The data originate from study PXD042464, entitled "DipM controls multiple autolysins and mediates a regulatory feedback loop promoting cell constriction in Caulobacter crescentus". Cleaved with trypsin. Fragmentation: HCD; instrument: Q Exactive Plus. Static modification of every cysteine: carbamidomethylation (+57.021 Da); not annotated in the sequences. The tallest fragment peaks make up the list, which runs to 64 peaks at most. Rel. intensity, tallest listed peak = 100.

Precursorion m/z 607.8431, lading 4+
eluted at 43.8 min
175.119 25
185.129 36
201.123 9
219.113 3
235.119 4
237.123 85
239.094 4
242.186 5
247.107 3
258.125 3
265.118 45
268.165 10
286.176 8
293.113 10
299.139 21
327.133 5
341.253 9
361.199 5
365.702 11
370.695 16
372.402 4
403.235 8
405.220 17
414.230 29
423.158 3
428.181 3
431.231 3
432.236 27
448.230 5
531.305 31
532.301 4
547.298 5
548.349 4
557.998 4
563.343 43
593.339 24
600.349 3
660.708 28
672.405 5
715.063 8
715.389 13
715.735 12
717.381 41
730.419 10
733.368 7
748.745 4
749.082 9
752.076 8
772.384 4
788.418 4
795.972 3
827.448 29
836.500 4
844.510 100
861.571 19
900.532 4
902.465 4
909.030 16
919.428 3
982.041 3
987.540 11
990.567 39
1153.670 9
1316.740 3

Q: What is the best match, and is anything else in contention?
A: ALTYYEPGLRPVLKPHGFLTR
ID confidence: very high, 99%

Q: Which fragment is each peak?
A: 175.119 -> y1 | 185.129 -> b2 | 235.119 -> internal PH | 237.123 -> internal TY-CO | 242.186 -> internal LK | 247.107 -> internal TY-H2O | 265.118 -> internal TY | 268.165 -> b3-H2O | 286.176 -> b3 | 293.113 -> internal YE | 299.139 -> internal YY-CO | 327.133 -> internal YY | 341.253 -> internal VLK | 365.702 -> y6(2+) | 405.220 -> y7-H2O(2+) | 414.230 -> y7(2+) | 428.181 -> internal TYY | 431.231 -> b4-H2O | 563.343 -> y15(3+) | 593.339 -> y5 | 660.708 -> y17(3+) | 715.063 -> y18(3+) | 748.745 -> y19(3+) | 749.082 -> y19(3+) M+1 | 752.076 -> b20(3+) | 795.972 -> y14(2+) | 827.448 -> y7 | 844.510 -> y15(2+) | 909.030 -> y16(2+) | 982.041 -> y17-NH3(2+) | 990.567 -> y17(2+)

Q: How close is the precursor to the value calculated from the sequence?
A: Referenced to the computed m/z of 607.8429, the error is +0.3 ppm.

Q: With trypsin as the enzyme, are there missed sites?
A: No missed sites.

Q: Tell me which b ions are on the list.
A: b2, b3 and b20.

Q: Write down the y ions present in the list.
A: y1, y5, y6, y7, y14, y15, y16, y17, y18 and y19.